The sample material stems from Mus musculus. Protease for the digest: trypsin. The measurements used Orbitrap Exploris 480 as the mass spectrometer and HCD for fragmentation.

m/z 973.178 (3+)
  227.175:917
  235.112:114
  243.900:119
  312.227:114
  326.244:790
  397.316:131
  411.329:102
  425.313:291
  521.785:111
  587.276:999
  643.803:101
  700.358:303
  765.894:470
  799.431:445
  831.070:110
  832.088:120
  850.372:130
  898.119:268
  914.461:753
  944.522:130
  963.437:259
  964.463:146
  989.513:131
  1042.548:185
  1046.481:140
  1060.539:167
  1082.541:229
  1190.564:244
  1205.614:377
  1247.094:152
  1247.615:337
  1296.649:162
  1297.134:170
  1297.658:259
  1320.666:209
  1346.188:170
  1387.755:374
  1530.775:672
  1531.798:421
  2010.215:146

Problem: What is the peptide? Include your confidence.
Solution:
1. ILVVITDGEKFGDPLDYKDVIPEADR | 0.99

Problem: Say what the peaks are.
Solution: 587.28 [y5+], 700.36 [y6+ +I], 799.43 [y7+ +V], 914.46 [y8+ +D], 1042.55 [y9+ +K], 521.79 [y9++], 1205.61 [y10+ +Y], 1320.67 [y11+ +D], 1530.78 [y13+ +PL], 765.89 [y13++], 989.51 [y17++], 1082.54 [y19++ +GE], 1190.56 [y21++ +TD], 1247.09 [y22++ +I], 1296.65 [y23++ +V], 1346.19 [y24++ +V], 227.18 [b2+ +IL], 326.24 [b3+ +V], 425.31 [b4+ +V], 1387.76 [b13+], 397.32 [a4+], 312.23 [internal LVV]